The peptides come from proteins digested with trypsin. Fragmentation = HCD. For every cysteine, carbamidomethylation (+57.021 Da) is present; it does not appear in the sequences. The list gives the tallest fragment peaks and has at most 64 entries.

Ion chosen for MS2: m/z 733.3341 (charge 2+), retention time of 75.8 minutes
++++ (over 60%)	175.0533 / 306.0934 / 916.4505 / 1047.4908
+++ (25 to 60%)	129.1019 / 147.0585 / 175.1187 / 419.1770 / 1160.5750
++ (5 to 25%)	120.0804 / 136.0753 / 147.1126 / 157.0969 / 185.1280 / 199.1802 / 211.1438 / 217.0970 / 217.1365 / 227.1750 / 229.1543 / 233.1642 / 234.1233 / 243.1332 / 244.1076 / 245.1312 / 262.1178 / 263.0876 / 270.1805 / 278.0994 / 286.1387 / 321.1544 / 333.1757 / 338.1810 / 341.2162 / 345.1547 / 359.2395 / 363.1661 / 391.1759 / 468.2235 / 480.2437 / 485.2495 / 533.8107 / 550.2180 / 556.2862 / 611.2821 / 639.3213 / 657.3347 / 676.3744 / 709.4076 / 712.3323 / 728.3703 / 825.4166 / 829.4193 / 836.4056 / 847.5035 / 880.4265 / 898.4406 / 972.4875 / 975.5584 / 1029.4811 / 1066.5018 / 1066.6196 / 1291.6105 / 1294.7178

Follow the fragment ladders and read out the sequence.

The uncharged mass of the precursor at m/z 733.3341 (2+) is 1464.654 Da.

Beginning at water plus a proton (19.018), read the y ions from the C-terminus:
y1 175.1187: +156.1009 = R
y2 338.1810: +163.0623 = Y
y3 485.2495: +147.0685 = F
y4 556.2862: +71.0367 = A
y5 657.3347: +101.0485 = T
y6 728.3703: +71.0356 = A
y7 829.4193: +101.0490 = T
y8 916.4505: +87.0312 = S
y9 1047.4908: +131.0403 = M
y10 1160.5750: +113.0842 = L/I
y11 1291.6105: +131.0355 = M
Difference between MH+ and the last y ion: 174.05 = a mass that would fit S + S

Stepping through the b ions from the N-terminus, beginning from a proton (1.007):
b 175.0533: +174.0460 = a mass that would fit S + S
b 306.0934: +131.0401 = M
b 419.1770: +113.0836 = L/I
b 550.2180: +131.0410 = M

Putting the steps together: {174.0460}MLMSTATAFYR. This is not a full sequence. Leu and Ile weigh the same, so both are written L.

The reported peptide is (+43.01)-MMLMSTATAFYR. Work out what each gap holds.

174.0460 Da is (+43.01)-M, whose residues add up to 174.046.
Whole peptide: calculated 1464.656 Da, measured 1464.654.

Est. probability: 99%
What each peak is: 175.1187 (y1) | 338.1810 (y2) | 485.2495 (y3) | 556.2862 (y4) | 657.3347 (y5) | 728.3703 (y6) | 829.4193 (y7) | 916.4505 (y8) | 1047.4908 (y9) | 1160.5750 (y10) | 1291.6105 (y11) | 175.0533 (b1) | 306.0934 (b2) | 419.1770 (b3) | 550.2180 (b4) | 321.1544 (y2-NH3) | 468.2235 (y3-NH3) | 639.3213 (y5-H2O) | 898.4406 (y8-H2O) | 1029.4811 (y9-H2O) | 147.0585 (a1) | 278.0994 (a2) | 217.1365 (internal-ML-CO) | 245.1312 (internal-ML) | 120.0804 (immonium F) | 136.0753 (immonium Y)